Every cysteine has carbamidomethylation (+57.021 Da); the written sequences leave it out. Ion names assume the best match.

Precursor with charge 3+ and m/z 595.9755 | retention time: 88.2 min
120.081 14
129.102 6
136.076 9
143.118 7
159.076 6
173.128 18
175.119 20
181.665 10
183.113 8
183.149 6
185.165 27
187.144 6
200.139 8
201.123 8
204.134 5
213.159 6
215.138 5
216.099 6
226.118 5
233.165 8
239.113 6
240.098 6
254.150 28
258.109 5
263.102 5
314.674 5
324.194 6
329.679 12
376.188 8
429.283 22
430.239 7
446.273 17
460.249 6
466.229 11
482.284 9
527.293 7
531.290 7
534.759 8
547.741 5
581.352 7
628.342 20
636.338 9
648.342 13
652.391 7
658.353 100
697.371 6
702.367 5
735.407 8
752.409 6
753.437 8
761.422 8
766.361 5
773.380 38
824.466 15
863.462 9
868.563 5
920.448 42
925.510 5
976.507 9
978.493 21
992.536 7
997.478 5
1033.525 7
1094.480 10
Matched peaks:
  175.119 y1 +R
  482.284 y4 +AHV
  581.352 y5 +V
  652.391 y6 +A
  753.437 y7 +T
  324.194 b3-17
  200.139 a2
  136.076 immonium Y
Peptide: QVIAVDYDETAVAHVR, probability 0.90; or SSTVFTTHTPVPAGIDR, probability 0.05
Modifications: none; Share of listed intensity explained: 10%; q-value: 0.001; Protein match: Probable S-adenosylmethionine-dependent methyltransferase Rv3030 (Rv3030, P9WJZ1); Precursor neutral mass: 1784.905 Da
Apparently also in the isolation window: VLDGAVAVFDGK/2 at m/z 595.83, with y2 204.134, b2 213.159, y4 466.229, y6 636.338, y7 735.407, y9 863.462, y10 978.493

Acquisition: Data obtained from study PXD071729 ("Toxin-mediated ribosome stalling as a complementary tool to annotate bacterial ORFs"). The sample derives from Mycobacterium tuberculosis H37Rv. Cleaved with trypsin. Tandem mass spectra were obtained on Orbitrap Eclipse.